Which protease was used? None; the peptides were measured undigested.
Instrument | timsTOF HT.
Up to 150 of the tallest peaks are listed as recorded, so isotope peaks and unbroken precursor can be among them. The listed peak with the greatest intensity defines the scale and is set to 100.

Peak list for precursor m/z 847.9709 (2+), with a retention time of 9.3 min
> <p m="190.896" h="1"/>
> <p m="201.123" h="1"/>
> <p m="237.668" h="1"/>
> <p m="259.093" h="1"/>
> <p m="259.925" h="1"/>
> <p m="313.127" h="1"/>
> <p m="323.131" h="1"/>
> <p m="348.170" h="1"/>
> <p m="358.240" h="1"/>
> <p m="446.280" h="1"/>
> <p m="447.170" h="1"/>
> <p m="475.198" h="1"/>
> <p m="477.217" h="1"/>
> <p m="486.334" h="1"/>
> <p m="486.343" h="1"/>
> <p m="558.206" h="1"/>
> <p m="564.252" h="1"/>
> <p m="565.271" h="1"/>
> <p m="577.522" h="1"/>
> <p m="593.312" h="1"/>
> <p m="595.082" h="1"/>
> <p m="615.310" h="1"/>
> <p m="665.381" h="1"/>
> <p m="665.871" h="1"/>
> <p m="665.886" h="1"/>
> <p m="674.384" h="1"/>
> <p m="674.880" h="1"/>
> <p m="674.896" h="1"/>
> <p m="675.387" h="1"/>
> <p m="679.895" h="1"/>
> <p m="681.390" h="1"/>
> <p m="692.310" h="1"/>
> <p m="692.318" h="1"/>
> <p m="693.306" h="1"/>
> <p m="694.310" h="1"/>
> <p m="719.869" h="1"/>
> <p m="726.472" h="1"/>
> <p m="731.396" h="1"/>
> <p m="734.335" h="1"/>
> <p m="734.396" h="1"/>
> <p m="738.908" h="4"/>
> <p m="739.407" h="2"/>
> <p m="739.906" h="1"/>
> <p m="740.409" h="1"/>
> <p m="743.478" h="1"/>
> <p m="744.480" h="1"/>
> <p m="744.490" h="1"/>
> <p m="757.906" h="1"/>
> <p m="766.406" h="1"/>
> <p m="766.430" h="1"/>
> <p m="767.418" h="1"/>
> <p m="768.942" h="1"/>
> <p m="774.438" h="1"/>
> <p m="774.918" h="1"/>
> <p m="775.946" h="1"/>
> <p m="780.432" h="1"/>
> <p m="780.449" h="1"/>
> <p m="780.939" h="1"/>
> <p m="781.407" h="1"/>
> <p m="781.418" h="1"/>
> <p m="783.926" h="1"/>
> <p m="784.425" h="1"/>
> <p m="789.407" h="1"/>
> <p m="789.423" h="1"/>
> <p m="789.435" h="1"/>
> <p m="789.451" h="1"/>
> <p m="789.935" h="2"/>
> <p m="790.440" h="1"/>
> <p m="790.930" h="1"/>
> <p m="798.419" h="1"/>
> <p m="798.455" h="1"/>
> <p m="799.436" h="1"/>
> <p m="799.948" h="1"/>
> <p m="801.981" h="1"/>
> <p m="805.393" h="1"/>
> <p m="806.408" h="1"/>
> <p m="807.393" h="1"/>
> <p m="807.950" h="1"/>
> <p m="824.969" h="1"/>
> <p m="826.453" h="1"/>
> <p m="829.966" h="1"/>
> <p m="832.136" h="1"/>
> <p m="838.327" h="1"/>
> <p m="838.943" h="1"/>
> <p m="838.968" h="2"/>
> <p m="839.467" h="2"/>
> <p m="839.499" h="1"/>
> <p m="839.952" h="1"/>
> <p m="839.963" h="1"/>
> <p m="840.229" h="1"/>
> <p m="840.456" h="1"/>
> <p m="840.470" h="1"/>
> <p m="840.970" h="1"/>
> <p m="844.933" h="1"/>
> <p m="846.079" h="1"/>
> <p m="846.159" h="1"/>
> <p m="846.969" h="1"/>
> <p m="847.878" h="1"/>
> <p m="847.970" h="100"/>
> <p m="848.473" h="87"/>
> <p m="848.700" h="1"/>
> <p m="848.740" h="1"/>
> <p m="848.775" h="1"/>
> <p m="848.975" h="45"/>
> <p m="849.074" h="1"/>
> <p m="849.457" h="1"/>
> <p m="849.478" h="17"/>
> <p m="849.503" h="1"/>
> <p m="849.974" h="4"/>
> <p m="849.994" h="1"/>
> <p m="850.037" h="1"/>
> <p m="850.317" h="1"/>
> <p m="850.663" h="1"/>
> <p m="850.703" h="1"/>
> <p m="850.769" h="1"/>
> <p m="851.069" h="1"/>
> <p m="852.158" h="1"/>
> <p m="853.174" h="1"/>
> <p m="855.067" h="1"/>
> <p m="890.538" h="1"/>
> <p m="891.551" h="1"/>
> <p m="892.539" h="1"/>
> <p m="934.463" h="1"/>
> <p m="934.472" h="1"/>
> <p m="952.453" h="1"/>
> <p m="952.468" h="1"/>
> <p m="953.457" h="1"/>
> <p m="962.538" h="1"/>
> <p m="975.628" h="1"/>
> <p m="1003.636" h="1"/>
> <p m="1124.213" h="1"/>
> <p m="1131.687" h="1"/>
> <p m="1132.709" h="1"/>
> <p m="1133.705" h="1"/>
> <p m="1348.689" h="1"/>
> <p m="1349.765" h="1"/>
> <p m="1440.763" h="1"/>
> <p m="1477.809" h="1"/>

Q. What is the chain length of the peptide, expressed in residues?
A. Peptide length = 14 residues.

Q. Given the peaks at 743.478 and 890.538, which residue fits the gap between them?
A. Gap 147.060: phenylalanine (F), residue mass 147.068.

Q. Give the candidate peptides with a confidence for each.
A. {"KKTKEKFLQSEETV": 0.99}

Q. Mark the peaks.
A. 348.170 y3+ | 477.217 y4+ | 564.252 y5+ | 692.310 y6+ | 805.393 y7+ | 952.468 y8+ | 719.869 y12++ | 783.926 y13++ | 358.240 b3+ | 486.343 b4+ | 743.478 b6+ | 890.538 b7+ | 1003.636 b8+ | 1131.687 b9+ | 674.384 b11++ | 738.908 b12++ | 789.435 b13++ | 201.123 y2-H2O+ | 934.463 y8-H2O+ | 774.918 y13-H2O++ | 665.381 b11-H2O++ | 665.871 b11-NH3++ | 780.432 b13-H2O++ | 838.968 prec-H2O++ | 839.467 prec-NH3++ | 847.970 prec++ | 447.170 internal-SEET | 665.886 b11-H2O++ 13C | 739.407 b12++ 13C | 739.906 b12++ 13C2 | 740.409 b12++ 13C3 | 744.480 b6+ 13C | 780.939 b13-H2O++ 13C | 784.425 y13++ 13C | 789.935 b13++ 13C | 790.440 b13++ 13C2 | 839.963 prec-NH3++ 13C | 840.470 prec-NH3++ 13C2 | 840.970 prec-NH3++ 13C3 | 848.473 prec++ 13C

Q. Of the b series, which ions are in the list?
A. b3, b4, b6, b7, b8, b9, b11, b12 and b13.

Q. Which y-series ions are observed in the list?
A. y3, y4, y5, y6, y7, y8, y12 and y13.

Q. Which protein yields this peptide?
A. Seminal vesicle secretory protein 4 (Svs4, P18419), residues 22 to 35.